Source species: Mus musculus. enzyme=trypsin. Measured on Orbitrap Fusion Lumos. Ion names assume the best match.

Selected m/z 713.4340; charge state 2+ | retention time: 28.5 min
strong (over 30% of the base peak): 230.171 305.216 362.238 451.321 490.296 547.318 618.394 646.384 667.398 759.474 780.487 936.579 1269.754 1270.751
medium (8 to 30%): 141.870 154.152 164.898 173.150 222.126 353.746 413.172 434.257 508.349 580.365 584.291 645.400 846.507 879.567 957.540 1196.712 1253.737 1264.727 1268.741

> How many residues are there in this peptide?
8 amino acid residues.

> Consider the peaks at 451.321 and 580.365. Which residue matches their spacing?
The separation is 129.044, consistent with glutamate (E) at residue mass 129.043.

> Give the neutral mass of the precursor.
The calculation (m/z − 1.00728) × 2 returns 1424.853 Da.

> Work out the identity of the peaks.
451.32 (y1 +K[TMTpro]), 580.37 (y2 +E), 667.40 (y3 +S), 780.49 (y4 +L), 936.58 (y6 +GV), 362.24 (b1 +[TMTpro]-G), 490.30 (b2 +Q), 547.32 (b3 +G), 646.38 (b4 +V), 759.47 (b5 +L), 846.51 (b6 +S), 957.54 (b7-H2O), 618.39 (a4), 305.22 (tag ion)

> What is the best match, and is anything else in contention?
[TMTpro]-GQGVLSEK[TMTpro] (confidence 99%)

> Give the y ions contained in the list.
y1, y2, y3, y4 and y6.

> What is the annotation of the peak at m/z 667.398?
Peak m/z 667.398 -> y3: the last 3 residues (SEK), charge 1+.